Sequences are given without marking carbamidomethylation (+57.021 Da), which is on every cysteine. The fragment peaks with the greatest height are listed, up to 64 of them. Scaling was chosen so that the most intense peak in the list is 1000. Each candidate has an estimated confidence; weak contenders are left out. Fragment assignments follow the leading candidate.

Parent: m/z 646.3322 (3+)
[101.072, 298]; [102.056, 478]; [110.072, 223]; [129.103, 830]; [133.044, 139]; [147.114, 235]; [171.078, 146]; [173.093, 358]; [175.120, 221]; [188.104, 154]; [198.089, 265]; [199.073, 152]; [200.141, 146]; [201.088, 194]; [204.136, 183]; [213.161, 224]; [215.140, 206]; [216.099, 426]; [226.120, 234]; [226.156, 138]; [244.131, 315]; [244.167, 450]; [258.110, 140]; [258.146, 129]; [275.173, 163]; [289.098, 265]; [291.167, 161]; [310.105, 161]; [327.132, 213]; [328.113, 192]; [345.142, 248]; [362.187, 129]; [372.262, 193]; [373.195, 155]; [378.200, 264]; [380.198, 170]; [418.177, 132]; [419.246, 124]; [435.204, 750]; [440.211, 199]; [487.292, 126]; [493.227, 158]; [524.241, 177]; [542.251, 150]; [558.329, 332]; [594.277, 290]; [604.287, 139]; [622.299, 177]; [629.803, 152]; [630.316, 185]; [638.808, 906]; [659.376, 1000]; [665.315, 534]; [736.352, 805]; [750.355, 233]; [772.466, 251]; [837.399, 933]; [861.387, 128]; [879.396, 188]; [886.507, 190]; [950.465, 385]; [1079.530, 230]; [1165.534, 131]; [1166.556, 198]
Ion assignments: y1 +K = 147.114, y2 +P = 244.167, y3 +K = 372.262, y4 +D = 487.292, y5 +A = 558.329, y6 +T = 659.376, y7 +I = 772.466, y8 +N = 886.507, b3 +ELH = 380.198, b5 +NQ = 622.299, b6 +Q = 750.355, b7 +E = 879.396, b10 +ATN = 1165.534, y1-18 = 129.103, y2-18 = 226.156, b3-18 = 362.187, b5-18 = 604.287, b7-18 = 861.387, a1 = 102.056, a2 = 215.140, immonium Q = 101.072, immonium H = 110.072
Candidate sequences:
* ELHNQQEATNITADKPK [99%]
Molecular formula: C81H133N25O30
Calculated mass: 1935.9650 Da
Precursor mass error: +5.0 ppm
Share of listed intensity explained: 35%
Backbone bonds with an ion: 12 of 16
Protein match: Mcu1p (MCU1, Q5AKZ4)
Observed mass: 1935.975 Da

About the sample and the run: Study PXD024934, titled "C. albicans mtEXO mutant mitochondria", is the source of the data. The sample comes from Candida albicans. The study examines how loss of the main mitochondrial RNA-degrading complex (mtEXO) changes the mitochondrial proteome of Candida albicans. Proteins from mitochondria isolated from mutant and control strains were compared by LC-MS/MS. The proteins had been digested by trypsin. Fragmentation: HCD; instrument: LTQ Orbitrap Elite.